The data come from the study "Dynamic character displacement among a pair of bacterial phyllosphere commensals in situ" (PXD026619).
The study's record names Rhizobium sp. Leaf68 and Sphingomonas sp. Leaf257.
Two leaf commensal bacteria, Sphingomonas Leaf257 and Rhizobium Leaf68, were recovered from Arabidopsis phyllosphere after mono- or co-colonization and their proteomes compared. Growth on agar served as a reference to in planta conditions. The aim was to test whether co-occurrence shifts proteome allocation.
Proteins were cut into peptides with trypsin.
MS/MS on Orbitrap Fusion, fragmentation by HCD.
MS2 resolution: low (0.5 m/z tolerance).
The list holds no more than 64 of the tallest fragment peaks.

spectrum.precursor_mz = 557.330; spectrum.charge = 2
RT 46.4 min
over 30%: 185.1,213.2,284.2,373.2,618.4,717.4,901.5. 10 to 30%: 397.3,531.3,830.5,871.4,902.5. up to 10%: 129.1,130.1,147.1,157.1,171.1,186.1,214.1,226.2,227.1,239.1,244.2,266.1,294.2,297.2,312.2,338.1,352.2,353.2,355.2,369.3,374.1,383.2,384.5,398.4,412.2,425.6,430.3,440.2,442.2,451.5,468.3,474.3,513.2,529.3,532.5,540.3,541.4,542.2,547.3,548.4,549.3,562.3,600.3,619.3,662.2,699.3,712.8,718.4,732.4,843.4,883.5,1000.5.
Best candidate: LVALVSGTPEK, confident
Molecular formula: C50H88N12O16
Calculated monoisotopic mass: 1112.6441 Da
Bonds covered: 9 of 10
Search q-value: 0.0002
Stretches of unproven order: P9-E10
Ion assignments: 129.1 y1-H2O, 147.1 y1, 185.1 a2, 213.2 b2, 284.2 b3, 355.2 y3-H2O, 369.3 a4, 373.2 y3, 374.1 y3 M+1, 397.3 b4, 398.4 b4 M+1, 474.3 y4, 513.2 y5-H2O, 531.3 y5, 600.3 y6-H2O, 618.4 y6, 619.3 y6 M+1, 699.3 y7-H2O, 717.4 y7, 718.4 y7 M+1, 830.5 y8, 883.5 y9-H2O, 901.5 y9, 902.5 y9 M+1, 1000.5 y10